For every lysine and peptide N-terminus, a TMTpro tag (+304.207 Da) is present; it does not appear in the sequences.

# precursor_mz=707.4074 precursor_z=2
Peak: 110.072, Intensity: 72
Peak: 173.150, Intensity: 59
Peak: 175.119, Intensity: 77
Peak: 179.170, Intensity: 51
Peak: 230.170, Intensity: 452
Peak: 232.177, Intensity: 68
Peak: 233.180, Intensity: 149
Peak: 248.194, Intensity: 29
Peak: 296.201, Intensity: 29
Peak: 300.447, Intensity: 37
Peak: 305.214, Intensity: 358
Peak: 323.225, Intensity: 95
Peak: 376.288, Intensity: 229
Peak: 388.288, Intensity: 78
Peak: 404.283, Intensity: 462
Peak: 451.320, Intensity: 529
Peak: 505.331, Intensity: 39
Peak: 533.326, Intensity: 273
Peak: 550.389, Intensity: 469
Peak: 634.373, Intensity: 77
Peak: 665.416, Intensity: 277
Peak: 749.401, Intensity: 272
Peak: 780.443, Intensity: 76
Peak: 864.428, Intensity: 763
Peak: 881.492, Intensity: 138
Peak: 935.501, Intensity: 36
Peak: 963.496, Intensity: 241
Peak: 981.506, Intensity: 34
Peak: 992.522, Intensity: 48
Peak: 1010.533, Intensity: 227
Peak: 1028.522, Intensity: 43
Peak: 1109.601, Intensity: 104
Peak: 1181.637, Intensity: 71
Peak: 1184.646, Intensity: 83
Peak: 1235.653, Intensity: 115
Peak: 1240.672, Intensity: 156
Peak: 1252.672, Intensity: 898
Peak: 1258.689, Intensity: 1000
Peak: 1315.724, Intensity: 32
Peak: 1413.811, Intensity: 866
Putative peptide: VETDDVK - very strong, 99%
PTMs: only the fixed ones
Formula: C49[13C]14H106N10[15N]4O21
Monoisotopic mass: 1412.8008 Da
Precursor mass error: -0.4 ppm
Share of listed intensity explained: 59%
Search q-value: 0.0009
Protein match: CD2-associated protein (CD2AP, Q9Y5K6)
Order not fixed by the main ion series: none
Interpreted peaks: {"whole tag": 305.214, "a(1)": 376.288, "b(1)": 404.283, "y(1)": 451.320, "a(2)": 505.331, "b(2)": 533.326, "y(2)": 550.389, "b(3)": 634.373, "y(3)": 665.416, "b(4)": 749.401, "y(4)": 780.443, "b(5)": 864.428, "y(5)": 881.492, "a(6)": 935.501, "b(6)": 963.496, "y(6)-H2O": 992.522, "y(6)": 1010.533, "parent": 1413.811}

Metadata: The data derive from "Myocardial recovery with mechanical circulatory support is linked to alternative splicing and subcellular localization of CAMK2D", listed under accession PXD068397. Species: Homo sapiens. enzyme=trypsin. Acquisition was done on Q Exactive HF-X. Multiply charged fragments may be listed at their singly charged m/z, since the data were charge-deconvoluted.